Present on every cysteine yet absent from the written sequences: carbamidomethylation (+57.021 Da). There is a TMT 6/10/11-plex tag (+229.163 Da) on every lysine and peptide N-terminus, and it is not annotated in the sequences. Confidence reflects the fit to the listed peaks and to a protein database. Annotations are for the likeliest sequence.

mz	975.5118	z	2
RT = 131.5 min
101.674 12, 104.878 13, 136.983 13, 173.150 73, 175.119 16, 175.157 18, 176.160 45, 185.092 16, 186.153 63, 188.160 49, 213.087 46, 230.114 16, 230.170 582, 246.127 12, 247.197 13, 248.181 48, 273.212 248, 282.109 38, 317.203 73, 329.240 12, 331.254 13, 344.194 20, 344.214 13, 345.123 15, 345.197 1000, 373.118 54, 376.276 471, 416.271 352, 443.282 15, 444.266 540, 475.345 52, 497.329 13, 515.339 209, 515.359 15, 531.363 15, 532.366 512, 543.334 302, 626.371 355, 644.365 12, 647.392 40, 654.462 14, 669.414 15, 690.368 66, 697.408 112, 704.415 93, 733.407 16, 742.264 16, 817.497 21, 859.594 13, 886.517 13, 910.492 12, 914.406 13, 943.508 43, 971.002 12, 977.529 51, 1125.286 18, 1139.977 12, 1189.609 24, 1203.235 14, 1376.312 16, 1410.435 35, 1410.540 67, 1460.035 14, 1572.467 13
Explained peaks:
y1+: 376.276
y2+: 475.345
y3+: 532.366
y4+: 647.392
y5+: 704.415
y6+: 817.497
y7+: 977.529
y9+: 1189.609
b1+: 345.197
b2+: 444.266
b3+: 543.334
b4+: 690.368
b4-CH4SO+: 626.371
b5-CH4SO+: 697.408
a1+: 317.203
a2+: 416.271
a3+: 515.339
precursor-CH4SO++: 943.508
int. PD-CO: 185.092
int. PD: 213.087
int. PDC: 373.118
whole tag: 230.170
Sequence: DVVM(ox)APDCIGDGVK
Certainty: 99%
Modified residues: oxidation on M4
Formula: C77[13C]8H142N18[15N]2O27S2
Monoisotopic mass: 1949.0004 Da
Precursor error: +4.4 ppm
Intensity explained: 82%
Backbone bonds with an ion: 12 of 13
Precursor neutral mass: 1949.009 Da
Order not fixed by the main ion series: P6-D7

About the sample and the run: Species: Emiliania huxleyi. The protease here was trypsin. Mass spectrometer: Q Exactive HF. Fragmentation method: HCD.